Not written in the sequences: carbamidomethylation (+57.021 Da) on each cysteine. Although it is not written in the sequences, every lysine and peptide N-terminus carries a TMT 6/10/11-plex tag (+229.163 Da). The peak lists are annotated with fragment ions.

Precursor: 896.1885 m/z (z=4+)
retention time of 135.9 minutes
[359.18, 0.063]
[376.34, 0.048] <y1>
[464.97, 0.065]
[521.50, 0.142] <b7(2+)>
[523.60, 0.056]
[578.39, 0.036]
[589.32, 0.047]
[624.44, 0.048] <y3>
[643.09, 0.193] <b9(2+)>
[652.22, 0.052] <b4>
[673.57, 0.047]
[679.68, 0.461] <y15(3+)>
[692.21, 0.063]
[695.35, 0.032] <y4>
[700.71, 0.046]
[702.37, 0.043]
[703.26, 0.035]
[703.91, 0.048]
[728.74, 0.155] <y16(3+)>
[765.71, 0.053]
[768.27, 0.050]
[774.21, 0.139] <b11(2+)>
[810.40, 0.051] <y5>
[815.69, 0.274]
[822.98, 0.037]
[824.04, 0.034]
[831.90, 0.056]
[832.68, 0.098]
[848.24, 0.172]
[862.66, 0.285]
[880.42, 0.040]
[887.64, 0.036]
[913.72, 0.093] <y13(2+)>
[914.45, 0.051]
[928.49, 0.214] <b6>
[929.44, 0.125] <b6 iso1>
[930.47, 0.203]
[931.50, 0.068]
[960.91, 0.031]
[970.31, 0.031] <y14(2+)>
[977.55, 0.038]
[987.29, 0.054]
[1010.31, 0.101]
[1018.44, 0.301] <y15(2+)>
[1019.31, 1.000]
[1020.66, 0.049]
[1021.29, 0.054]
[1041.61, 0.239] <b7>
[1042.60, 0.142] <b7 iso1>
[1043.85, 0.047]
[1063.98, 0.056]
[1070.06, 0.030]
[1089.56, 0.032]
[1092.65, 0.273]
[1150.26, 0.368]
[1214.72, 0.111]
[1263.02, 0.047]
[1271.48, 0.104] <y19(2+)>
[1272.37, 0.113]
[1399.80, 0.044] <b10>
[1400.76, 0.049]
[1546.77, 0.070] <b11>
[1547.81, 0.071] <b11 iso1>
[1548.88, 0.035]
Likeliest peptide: GSDYYLINEDFPLYQECQAHVDATFK, high
Chemical formula: C157[13C]8H239N35[15N]2O50S | Calculated monoisotopic mass: 3580.7226 Da | Bonds covered: 12 of 25 | From protein: Alpha-1,4 glucan phosphorylase (PAPYR_3115, A0ABQ8UUU0) | Neutral mass: 3580.725 Da

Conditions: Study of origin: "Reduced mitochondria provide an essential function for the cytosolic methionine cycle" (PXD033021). Organism(s): Paratrimastix pyriformis. The sample: material: cells; tmt channels: differential centrifugation subcellular fractions (LOPIT). enzyme=trypsin. MS/MS on Orbitrap Fusion, fragmentation by CID. Low-resolution MS/MS; allow 0.5 m/z on fragment masses.